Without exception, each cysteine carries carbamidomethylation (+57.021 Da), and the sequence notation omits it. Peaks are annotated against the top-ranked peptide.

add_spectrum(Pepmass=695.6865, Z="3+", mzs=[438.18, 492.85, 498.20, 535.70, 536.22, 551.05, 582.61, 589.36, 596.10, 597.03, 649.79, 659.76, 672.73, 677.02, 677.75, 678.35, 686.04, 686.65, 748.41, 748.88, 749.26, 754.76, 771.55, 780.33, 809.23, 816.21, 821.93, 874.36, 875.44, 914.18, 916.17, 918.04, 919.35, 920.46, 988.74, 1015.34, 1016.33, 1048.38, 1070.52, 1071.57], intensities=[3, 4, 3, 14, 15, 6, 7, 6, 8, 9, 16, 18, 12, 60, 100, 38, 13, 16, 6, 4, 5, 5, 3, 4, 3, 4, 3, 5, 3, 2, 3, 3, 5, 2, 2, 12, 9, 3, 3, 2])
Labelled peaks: 589.36 -> y(5); 874.36 -> y(8); 1070.52 -> y(10); 536.22 -> y(10)^2; 649.79 -> y(12)^2; 916.17 -> b(7); 1015.34 -> b(8); 748.88 -> b(13)^2; 875.44 -> y(8)+i; 1016.33 -> b(8)+i; 1071.57 -> y(10)+i
ID: TDFYMEEVPVTAIEVITK
Reliability: high
Other candidates: none
Modified residues: none
Formula: C95H149N19O31S
Monoisotopic mass: 2084.0388 Da
Precursor mass error: -0.5 ppm
Explained intensity: 18%
Cleavages seen: 5 of 17
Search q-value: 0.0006
Protein: Antiviral helicase SKI2 (SKI2, P35207)
Taxon: Saccharomyces cerevisiae
Measured neutral mass: 2084.038 Da
Residues whose order the peaks leave open: T1-E6, P9-V10, T11-I13, E14-K18

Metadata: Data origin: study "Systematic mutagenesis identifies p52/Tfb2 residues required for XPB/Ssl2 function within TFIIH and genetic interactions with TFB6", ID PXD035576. Material from Saccharomyces cerevisiae was analysed. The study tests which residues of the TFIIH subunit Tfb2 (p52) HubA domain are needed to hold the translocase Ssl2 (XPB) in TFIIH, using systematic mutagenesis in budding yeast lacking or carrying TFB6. Sample conditions: material: Rad3-protein A immunoprecipitate (TFIIH) from whole-cell extract; medium: CSM minus leucine; extract: IgG pull-down, TEV elution, trypsin digest. Enzymatic digestion was performed using trypsin. What were the spectra measured on? Orbitrap Eclipse. Fragment masses are of low resolution, good to about 0.5 m/z.